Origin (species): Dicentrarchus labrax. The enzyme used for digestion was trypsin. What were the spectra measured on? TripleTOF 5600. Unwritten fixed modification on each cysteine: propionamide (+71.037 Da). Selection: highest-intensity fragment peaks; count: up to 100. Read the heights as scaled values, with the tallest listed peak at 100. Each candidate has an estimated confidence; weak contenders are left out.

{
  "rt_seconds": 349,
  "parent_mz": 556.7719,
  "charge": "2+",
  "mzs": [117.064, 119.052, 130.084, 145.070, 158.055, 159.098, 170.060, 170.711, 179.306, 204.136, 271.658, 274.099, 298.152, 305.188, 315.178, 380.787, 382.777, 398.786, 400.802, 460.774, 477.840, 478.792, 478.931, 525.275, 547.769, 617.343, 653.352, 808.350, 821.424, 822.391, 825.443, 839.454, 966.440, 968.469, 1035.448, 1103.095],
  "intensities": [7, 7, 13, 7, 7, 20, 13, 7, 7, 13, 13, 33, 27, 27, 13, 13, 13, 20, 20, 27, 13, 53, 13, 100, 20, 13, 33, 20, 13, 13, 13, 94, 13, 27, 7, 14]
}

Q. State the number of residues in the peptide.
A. 10 residues long.

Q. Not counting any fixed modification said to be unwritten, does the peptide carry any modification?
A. No, none.

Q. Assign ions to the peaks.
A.
y(2): 204.136
y(3): 305.188
y(5): 525.275
y(6): 653.352
y(7): 839.454
y(8): 968.469
b(3): 274.099
b(7): 808.350
b(9): 966.440
y(1)-NH3: 130.084
y(7)-H2O: 821.424
a(2): 117.064
p-H2O 2+: 547.769

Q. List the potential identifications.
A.
- SGEWKGYTGK (0.99)

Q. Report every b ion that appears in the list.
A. b3, b7 and b9.

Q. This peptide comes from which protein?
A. Glucose-6-phosphate isomerase (A0A8C4II59), residues 138 to 147 (shared; other genes: 8).

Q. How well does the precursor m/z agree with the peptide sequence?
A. That is an error of -0.5 ppm, since the calculated m/z is 556.7722.

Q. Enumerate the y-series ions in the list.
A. y2, y3, y5, y6, y7 and y8.